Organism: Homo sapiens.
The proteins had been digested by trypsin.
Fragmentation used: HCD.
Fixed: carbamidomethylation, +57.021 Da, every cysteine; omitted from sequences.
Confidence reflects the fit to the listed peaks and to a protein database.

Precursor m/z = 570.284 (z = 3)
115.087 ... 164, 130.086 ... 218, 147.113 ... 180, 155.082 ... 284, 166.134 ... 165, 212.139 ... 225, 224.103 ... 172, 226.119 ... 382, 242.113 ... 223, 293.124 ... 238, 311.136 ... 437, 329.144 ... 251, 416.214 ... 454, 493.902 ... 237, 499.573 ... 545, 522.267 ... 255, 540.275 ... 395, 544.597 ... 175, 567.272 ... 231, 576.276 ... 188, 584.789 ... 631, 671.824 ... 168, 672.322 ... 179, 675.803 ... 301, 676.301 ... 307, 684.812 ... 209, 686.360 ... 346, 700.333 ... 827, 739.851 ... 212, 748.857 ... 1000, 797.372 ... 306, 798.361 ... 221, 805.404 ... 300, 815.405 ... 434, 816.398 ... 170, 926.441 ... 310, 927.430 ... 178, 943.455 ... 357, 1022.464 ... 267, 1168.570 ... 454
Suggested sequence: [+42.0106]-GLPGSSPQQENRPGDK (prob. 90%)
PTMs: acetylation on the N-terminus; Share of listed intensity explained: 64%; Backbone bonds with an ion: 10 of 15; Protein: Prickle-like protein 4 (PRICKLE4, Q2TBC4); Position in protein: 261-276; Precursor neutral mass: 1707.830 Da
Peaks accounted for: [(130.086, "y1-NH3"), (147.113, "y1"), (155.082, "PG internal"), (224.103, "PGS-H2O internal"), (226.119, "PQ internal"), (242.113, "PGS internal"), (329.144, "PGSS internal"), (416.214, "y4"), (499.573, "y14+++"), (576.276, "y10-NH3++"), (584.789, "y10++"), (671.824, "y12++"), (672.322, "y12++ 13C"), (686.360, "y6"), (700.333, "y13++"), (739.851, "y14-H2O++"), (748.857, "y14++"), (805.404, "y15++"), (815.405, "y7"), (926.441, "y8-NH3"), (943.455, "y8"), (1168.570, "y10")]